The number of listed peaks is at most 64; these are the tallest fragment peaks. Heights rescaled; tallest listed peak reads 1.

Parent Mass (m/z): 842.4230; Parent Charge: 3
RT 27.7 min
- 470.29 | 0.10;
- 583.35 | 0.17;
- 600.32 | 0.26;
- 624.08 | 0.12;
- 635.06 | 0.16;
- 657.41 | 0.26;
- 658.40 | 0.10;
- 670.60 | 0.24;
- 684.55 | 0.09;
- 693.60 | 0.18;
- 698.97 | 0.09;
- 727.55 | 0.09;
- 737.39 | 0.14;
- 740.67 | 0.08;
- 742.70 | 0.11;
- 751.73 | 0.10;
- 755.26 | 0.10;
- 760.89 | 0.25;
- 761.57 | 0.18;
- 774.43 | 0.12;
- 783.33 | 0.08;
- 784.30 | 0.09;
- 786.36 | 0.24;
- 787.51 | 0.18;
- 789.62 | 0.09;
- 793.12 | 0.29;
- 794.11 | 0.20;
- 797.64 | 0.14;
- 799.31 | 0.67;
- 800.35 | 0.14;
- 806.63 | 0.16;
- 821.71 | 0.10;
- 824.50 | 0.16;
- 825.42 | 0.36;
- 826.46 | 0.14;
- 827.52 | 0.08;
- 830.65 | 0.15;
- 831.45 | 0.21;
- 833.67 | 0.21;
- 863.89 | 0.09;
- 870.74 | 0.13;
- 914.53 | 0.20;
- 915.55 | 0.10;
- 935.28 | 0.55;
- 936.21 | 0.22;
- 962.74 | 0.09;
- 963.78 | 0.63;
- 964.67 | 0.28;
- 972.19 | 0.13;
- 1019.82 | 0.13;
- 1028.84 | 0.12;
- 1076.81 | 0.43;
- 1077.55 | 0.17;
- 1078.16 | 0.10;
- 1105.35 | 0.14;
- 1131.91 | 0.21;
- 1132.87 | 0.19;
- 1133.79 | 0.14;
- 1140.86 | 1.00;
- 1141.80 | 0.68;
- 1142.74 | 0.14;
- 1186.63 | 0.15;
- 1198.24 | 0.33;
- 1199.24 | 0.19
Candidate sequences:
1) NQNLLTQQSIGAAGSQKEGPEGANL	99%
PTMs: none | Molecular formula: C104H173N33O40 | Error: -1.8 ppm | Bonds covered: 14 of 24 | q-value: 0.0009 | Measured neutral mass: 2524.247 Da
What each peak is: y6 600.32 | y7 657.41 | y8 786.36 | y9 914.53 | y12 1186.63 | y15^2 693.60 | y20^2 972.19 | y21^2 1028.84 | b4 470.29 | b5 583.35 | b12^2 635.06 | b13^2 670.60 | b14^2 698.97 | b15^2 742.70 | b16^2 806.63 | b17^2 870.74 | b18^2 935.28 | b19^2 963.78 | b21^2 1076.81 | b22^2 1105.35 | b23^2 1140.86 | b6 or y15-H2O^2 684.55 | y7+i 658.40 | y9+i 915.55

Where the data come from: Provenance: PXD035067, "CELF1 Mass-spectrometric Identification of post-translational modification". Sample origin: Homo sapiens. Experimental condition: strain: MCF-10A; material: cells, GFP-CELF1 immunoprecipitate gel band; genotype: overexpression of GFP-tagged wild-type CELF1; extract: chymotrypsin digest. The protease here was chymotrypsin. Instrument used: Orbitrap Fusion Lumos. Fragmentation used: CID. Low-resolution MS/MS; allow 0.5 m/z on fragment masses.